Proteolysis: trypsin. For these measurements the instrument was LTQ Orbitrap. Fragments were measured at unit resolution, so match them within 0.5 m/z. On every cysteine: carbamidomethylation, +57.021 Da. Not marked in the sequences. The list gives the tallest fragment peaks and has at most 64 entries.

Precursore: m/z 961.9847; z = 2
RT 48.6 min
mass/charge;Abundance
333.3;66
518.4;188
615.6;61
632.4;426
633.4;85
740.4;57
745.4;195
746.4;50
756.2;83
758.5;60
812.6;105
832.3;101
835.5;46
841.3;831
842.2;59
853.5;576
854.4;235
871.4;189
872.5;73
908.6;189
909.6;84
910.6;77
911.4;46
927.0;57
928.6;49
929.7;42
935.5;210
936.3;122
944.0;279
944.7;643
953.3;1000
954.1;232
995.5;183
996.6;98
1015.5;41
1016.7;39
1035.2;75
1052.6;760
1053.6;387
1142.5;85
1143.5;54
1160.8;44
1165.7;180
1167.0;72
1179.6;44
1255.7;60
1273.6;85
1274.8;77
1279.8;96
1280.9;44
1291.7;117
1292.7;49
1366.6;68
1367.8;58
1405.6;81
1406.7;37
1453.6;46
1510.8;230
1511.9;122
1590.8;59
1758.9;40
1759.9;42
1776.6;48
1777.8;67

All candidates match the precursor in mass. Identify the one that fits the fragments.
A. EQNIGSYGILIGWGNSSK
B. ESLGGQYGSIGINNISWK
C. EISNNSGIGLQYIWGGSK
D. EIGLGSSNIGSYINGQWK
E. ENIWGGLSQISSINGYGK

(D)
Looking at matched b and y ions, we get 1 for A, 5 for B, 4 for C, 23 for D and 2 for E.

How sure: very high, 99%
Ion assignments:
m/z 953.3: parent-H2O²⁺
m/z 841.3: y16²⁺
m/z 1052.6: y9
m/z 853.5: b9-H2O
m/z 632.4: y5
m/z 1053.6: y9 iso1
m/z 854.4: b9-H2O iso1
m/z 1510.8: y14
m/z 745.4: y6
m/z 908.6: y7
m/z 871.4: b9
m/z 518.4: y4
m/z 995.5: y8
m/z 1165.7: y10
m/z 1511.9: y14 iso1
m/z 1291.7: b13
m/z 812.6: y15²⁺
m/z 996.6: y8 iso1
m/z 1279.8: y11
m/z 1273.6: b13-H2O
m/z 633.4: y5 iso1
m/z 909.6: y7 iso1
m/z 756.2: y14²⁺
m/z 1405.6: b14
m/z 872.5: b9 iso1
m/z 1366.6: y12
m/z 333.3: y2
m/z 758.5: b8
m/z 1590.8: b16
m/z 1367.8: y12 iso1
m/z 740.4: b8-H2O
m/z 746.4: y6 iso1
m/z 928.6: b10
m/z 1292.7: b13 iso1
m/z 1453.6: y13
m/z 1280.9: y11 iso1
m/z 1160.8: b12-H2O
m/z 1015.5: b11
m/z 1758.9: b17-H2O
m/z 1406.7: b14 iso1